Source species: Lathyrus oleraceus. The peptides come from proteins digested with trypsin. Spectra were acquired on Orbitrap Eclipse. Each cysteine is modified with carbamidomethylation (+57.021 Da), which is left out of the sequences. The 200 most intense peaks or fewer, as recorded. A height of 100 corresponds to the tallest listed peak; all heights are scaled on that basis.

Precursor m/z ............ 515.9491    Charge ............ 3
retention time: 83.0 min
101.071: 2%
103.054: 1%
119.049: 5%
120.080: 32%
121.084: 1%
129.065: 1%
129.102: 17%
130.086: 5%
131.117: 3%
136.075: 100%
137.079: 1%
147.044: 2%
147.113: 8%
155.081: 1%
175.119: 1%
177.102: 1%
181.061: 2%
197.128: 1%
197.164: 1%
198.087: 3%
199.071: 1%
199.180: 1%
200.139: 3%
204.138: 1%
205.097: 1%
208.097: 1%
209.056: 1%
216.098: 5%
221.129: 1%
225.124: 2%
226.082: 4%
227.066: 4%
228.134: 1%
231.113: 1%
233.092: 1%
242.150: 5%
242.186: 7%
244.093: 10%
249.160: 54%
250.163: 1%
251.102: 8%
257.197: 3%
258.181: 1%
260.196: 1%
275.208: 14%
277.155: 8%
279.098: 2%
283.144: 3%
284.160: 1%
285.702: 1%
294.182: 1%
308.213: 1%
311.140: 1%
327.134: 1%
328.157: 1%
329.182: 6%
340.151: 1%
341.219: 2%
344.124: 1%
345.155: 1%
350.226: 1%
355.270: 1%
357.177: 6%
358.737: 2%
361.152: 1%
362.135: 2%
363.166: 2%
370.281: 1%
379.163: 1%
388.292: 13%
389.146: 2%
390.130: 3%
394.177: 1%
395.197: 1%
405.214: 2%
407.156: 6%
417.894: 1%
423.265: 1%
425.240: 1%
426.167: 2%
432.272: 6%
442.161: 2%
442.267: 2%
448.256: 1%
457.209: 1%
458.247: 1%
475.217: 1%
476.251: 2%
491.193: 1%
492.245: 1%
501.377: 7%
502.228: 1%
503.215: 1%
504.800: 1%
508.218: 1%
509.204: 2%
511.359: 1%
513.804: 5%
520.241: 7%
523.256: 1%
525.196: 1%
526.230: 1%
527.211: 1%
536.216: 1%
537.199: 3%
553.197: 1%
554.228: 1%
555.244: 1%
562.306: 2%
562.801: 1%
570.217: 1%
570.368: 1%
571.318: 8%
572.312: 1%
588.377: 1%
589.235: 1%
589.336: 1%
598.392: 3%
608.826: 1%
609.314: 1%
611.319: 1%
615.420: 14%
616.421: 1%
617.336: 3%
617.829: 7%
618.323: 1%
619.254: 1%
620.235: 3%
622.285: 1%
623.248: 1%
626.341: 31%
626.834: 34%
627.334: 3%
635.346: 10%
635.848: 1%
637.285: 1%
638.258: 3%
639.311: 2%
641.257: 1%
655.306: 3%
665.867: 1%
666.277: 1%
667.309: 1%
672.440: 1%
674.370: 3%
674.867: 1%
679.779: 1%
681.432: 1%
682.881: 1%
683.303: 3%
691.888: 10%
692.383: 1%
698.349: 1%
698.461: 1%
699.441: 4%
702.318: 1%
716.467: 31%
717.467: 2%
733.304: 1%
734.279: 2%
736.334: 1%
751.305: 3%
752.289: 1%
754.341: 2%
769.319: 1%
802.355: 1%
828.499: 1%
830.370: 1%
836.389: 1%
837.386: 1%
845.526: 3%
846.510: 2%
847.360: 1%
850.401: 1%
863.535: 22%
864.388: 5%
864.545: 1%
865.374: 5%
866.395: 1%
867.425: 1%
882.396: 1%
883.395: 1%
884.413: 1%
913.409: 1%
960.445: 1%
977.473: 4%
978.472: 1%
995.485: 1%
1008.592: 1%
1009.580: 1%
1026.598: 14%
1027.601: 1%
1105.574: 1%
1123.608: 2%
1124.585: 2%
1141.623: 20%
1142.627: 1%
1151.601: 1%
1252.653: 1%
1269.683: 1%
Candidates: {"YLQDYFTNILKK": "confident, 99%"}
Elemental formula: C74H112N16O20
Precursor mass error: +1.0 ppm
Bond coverage: 11 of 11
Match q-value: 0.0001
Protein: NmrA-like domain-containing protein (KIW84_050015, A0A9D4WIR4)
Location: 363-374
Protein's organism: Pisum sativum
Peak annotations: 101.071: Imm-Q, 120.080: Imm-F, 121.084: Imm-F isotope, 129.102: y1-H2O, 130.086: y1-NH3, 136.075: Imm-Y, 137.079: Imm-Y isotope, 147.113: y1, 198.087: internal-TN-H2O, 200.139: internal-NI-CO, 216.098: internal-TN, 228.134: internal-NI, 242.150: internal-LQ, 242.186: internal-LK, 244.093: internal-QD, 249.160: a2, 250.163: a2 isotope, 251.102: internal-DY-CO, 257.197: y2-H2O, 258.181: y2-NH3, 275.208: y2, 277.155: b2, 279.098: internal-DY, 283.144: internal-YF-CO, 308.213: y5++, 311.140: internal-YF, 329.182: internal-TNI, 341.219: internal-NIL, 345.155: internal-FTN-H2O, 350.226: y6-NH3++, 355.270: internal-ILK, 357.177: internal-LQD, 358.737: y6++, 363.166: internal-FTN, 370.281: y3-H2O, 388.292: y3, 405.214: b3, 407.156: internal-QDY, 423.265: y7-H2O++, 426.167: internal-DYF, 432.272: y7++, 442.267: internal-TNIL, 476.251: internal-FTNI, 492.245: a4, 501.377: y4, 502.228: b4-H2O, 503.215: b4-NH3, 504.800: y8-H2O++, 513.804: y8++, 520.241: b4, 526.230: internal-YFTN, 527.211: internal-DYFT, 554.228: internal-QDYF, 562.306: y9-H2O++, 562.801: y9-NH3++, 571.318: y9++, 598.392: y5-NH3, 615.420: y5, 616.421: y5 isotope, 626.341: y10-H2O++, 626.834: y10-NH3++, 627.334: y10-NH3++ isotope, 635.346: y10++, 635.848: y10++ isotope, 655.306: a5, 666.277: b5-NH3, 682.881: y11-H2O++, 683.303: b5, 691.888: y11++, 698.461: y6-H2O, 699.441: y6-NH3, 716.467: y6, 717.467: y6 isotope, 830.370: b6, 845.526: y7-H2O, 846.510: y7-NH3, 863.535: y7, 864.545: y7 isotope, 913.409: b7-H2O, 1008.592: y8-H2O, 1009.580: y8-NH3, 1026.598: y8, 1027.601: y8 isotope, 1123.608: y9-H2O, 1141.623: y9, 1142.627: y9 isotope, 1252.653: y10-NH3, 1269.683: y10